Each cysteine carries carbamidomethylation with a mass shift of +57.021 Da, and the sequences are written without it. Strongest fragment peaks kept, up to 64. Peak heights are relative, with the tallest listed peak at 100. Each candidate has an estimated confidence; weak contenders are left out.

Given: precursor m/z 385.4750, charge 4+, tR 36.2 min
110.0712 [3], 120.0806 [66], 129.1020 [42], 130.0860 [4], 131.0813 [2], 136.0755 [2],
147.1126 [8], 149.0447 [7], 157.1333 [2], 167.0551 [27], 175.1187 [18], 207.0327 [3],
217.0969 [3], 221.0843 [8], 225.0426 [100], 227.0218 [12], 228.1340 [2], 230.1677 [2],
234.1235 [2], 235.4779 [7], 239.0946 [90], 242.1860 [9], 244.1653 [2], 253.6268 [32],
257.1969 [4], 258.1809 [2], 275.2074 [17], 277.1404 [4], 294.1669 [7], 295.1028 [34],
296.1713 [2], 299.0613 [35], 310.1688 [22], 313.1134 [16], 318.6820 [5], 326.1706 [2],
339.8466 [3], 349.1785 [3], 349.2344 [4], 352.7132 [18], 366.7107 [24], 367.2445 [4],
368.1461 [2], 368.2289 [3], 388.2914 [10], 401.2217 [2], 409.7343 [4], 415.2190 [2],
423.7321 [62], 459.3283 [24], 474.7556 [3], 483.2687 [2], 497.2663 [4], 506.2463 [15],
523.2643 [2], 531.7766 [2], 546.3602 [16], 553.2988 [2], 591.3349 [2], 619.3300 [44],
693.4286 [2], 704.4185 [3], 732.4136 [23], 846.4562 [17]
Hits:
* HRPDLINFSALKK, probability 99%
Mods: none | Chemical formula: C70H115N21O18 | Calculated mass: 1537.8729 Da | Mass error: -1.3 ppm | Matched intensity: 53% | Bond coverage: 10 of 12 | Organism: Homo sapiens | Precursor neutral mass: 1537.871 Da | Stretches of unproven order: H1-R2, P3-D4
Fragment matches: {"110.0712": "imm H", "120.0806": "imm F", "129.1020": "y1-18", "130.0860": "y1-17", "147.1126": "y1", "228.1340": "internal-IN", "230.1677": "y4^2+", "242.1860": "internal-LK", "253.6268": "b4^2+", "257.1969": "y2-18", "258.1809": "y2-17", "275.2074": "y2", "277.1404": "b2-17", "294.1669": "b2", "310.1688": "b5^2+", "326.1706": "internal-PDL", "366.7107": "b6^2+", "388.2914": "y3", "415.2190": "b7-17^2+", "423.7321": "b7^2+", "459.3283": "y4", "497.2663": "b8^2+", "506.2463": "b4", "531.7766": "b9-18^2+", "546.3602": "y5", "553.2988": "internal-PDLIN", "591.3349": "a5", "619.3300": "b5", "693.4286": "y6", "704.4185": "a6", "732.4136": "b6", "846.4562": "b7"}

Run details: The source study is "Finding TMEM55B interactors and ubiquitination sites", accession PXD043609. The material is from Homo sapiens. Enzymatic digestion was performed using trypsin. Instrument: Orbitrap Fusion Lumos, HCD.